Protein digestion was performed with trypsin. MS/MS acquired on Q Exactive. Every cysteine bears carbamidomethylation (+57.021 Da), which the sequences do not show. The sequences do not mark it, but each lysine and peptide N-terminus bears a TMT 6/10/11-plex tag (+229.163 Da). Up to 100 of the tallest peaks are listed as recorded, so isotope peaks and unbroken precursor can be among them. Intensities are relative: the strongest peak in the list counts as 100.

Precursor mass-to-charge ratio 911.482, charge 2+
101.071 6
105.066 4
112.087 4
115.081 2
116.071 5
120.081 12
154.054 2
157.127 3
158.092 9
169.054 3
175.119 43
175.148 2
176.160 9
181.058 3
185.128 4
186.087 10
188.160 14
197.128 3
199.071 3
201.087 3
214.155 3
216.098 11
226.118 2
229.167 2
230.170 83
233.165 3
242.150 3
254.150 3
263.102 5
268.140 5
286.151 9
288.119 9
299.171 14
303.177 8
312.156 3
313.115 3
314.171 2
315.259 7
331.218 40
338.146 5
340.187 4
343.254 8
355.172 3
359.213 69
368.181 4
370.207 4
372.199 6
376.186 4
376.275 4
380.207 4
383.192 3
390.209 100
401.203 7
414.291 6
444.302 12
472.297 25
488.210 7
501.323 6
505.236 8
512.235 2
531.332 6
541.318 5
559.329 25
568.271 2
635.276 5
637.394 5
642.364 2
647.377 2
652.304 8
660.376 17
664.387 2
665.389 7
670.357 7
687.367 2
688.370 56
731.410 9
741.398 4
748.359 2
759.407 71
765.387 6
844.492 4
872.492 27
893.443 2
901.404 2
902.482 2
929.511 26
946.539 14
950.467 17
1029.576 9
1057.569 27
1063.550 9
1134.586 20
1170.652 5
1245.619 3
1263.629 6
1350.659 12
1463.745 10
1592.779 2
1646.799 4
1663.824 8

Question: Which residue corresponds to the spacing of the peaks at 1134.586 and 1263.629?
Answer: Gap 129.043: glutamate (E), residue mass 129.043.

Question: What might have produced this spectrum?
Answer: ELSEALGQIFDSQR, 99%

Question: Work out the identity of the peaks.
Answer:
175.119: y1+
303.177: y2+
390.209: y3+
505.236: y4+
652.304: y5+
765.387: y6+
893.443: y7+
950.467: y8+
1063.550: y9+
1134.586: y10+
1263.629: y11+
1350.659: y12+
1463.745: y13+
359.213: b1+
472.297: b2+
559.329: b3+
688.370: b4+
759.407: b5+
872.492: b6+
929.511: b7+
1057.569: b8+
1170.652: b9+
158.092: y1-NH3+
286.151: y2-NH3+
372.199: y3-H2O+
488.210: y4-NH3+
635.276: y5-NH3+
748.359: y6-NH3+
1245.619: y11-H2O+
541.318: b3-H2O+
670.357: b4-H2O+
741.398: b5-H2O+
331.218: a1+
444.302: a2+
531.332: a3+
660.376: a4+
731.410: a5+
844.492: a6+
1029.576: a8+
185.128: int AL
186.087: int GQ
201.087: int EA
214.155: int QI-CO
216.098: int SQ
242.150: int QI
263.102: int FD
288.119: int SEA
299.171: int LGQ
314.171: int EAL
370.207: int ALGQ
376.186: int IFD
401.203: int LSEA
101.071: imm(Q)
112.087: imm(R-NH3)
120.081: imm(F)
230.170: cleaved tag

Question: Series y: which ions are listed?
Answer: y1, y2, y3, y4, y5, y6, y7, y8, y9, y10, y11, y12 and y13.

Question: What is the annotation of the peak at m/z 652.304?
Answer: Identity of m/z 652.304: y5+ - the last 5 residues (FDSQR), charge 1+.

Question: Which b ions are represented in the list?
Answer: b1, b2, b3, b4, b5, b6, b7, b8 and b9.

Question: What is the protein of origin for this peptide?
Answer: Galectin-3-binding protein (LGALS3BP, Q08380), residues 138 to 151.